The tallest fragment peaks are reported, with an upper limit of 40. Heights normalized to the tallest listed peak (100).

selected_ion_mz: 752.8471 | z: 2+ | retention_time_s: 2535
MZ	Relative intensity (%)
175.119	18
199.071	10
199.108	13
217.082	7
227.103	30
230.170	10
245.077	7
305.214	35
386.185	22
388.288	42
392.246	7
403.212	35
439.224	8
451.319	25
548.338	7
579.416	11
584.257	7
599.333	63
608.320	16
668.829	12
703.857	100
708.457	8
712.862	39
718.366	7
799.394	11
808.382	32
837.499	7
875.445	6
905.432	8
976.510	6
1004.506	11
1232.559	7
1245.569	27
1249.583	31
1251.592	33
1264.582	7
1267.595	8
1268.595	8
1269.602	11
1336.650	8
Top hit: [+304.2071]-SSEMS[+79.9663]PVPMR
P(correct): 0.99
Modifications: a TMTpro tag on the N-terminus and phosphorylation on S5
Error: +0.6 ppm
Explained intensity: 49%
Bond coverage: 5 of 9
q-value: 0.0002
Organism: Homo sapiens
Measured neutral mass: 1503.680 Da
Matched peaks:
703.86  parent-H3PO4²⁺
599.33  y5
403.21  y3
305.21  cleaved tag
808.38  b5-H3PO4
386.19  y3-NH3
175.12  y1
608.32  b3
1004.51  b7-H3PO4
799.39  y7-H3PO4
199.07  internal SE-H2O
905.43  b6-H3PO4
392.25  b1
217.08  internal SE

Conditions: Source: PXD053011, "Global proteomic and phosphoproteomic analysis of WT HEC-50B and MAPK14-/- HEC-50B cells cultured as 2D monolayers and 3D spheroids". The sample was sourced from Homo sapiens. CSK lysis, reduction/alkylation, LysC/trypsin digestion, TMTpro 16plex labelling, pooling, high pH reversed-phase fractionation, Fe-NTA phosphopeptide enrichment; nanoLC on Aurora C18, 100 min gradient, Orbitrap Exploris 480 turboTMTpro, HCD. Sample details: strain: HEC-50B; material: cells; time: 12 days culture; extract: phosphopeptides (Fe-NTA enrichment); mixed conditions: wild type and MAPK14 knockout, 2D monolayer and 3D spheroid; fraction: 1. Protease for the digest: trypsin. Instrument used: Orbitrap Exploris 480. Fragmentation used: HCD.